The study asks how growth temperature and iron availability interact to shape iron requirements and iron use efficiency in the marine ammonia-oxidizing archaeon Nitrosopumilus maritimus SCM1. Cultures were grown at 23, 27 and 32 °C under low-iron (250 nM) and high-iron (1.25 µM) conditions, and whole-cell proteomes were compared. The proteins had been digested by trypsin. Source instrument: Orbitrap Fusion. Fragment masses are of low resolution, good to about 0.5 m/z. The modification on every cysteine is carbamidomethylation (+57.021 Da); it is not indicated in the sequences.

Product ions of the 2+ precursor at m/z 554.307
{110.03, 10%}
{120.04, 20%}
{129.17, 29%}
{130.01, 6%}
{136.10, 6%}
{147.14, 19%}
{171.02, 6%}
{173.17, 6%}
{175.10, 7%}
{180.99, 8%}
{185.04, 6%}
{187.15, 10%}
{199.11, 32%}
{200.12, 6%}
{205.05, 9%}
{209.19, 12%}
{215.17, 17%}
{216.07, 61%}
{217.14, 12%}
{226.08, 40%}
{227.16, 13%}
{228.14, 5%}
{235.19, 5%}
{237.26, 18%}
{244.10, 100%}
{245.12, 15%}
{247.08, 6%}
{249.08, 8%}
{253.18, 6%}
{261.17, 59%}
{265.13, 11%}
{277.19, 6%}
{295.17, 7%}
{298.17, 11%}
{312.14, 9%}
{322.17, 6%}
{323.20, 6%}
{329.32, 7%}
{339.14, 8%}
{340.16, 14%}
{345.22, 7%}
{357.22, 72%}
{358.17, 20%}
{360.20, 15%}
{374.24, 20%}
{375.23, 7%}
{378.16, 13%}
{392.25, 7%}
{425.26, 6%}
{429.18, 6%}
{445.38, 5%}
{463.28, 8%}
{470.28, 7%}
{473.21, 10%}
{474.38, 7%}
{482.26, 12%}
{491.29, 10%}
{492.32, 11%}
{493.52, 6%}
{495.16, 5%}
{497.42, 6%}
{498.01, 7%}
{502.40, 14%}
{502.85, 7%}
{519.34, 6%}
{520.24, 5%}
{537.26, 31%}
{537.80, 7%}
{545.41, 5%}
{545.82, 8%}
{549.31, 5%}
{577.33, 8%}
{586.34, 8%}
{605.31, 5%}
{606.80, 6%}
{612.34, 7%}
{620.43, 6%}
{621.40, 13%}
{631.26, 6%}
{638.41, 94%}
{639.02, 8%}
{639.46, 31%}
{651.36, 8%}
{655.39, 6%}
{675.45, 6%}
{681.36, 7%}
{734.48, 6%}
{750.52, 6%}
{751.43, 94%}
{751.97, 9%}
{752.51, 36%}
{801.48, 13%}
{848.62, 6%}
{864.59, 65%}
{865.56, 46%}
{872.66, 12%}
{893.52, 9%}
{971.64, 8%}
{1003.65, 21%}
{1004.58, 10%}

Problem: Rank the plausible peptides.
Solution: NELITYINK
P(correct): 0.99

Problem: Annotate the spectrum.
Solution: y1-H2O (129.17); imm(Y) (136.10); y1 (147.14); a2 (216.07); b2-H2O (226.08); b2 (244.10); y2 (261.17); b3-H2O (339.14); b3-NH3 (340.16); b3 (357.22); b3 M+1 (358.17); y3 (374.24); y3 M+1 (375.23); b4 (470.28); y4-H2O (519.34); y4 (537.26); y5-H2O (620.43); y5 (638.41); y6 (751.43); y7 (864.59)